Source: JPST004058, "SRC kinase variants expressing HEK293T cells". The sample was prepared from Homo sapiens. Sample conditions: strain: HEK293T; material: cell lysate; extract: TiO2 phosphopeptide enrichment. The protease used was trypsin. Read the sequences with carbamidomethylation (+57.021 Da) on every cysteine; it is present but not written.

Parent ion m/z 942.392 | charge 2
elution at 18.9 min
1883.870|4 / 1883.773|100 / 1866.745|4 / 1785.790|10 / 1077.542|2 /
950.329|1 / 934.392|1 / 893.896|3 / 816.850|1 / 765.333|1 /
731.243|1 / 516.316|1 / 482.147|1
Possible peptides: {"DEHLQQY(ph)QEVCAQR": 0.60}
Measured neutral mass: 1882.769 Da
What each peak is: 1883.773 = precursor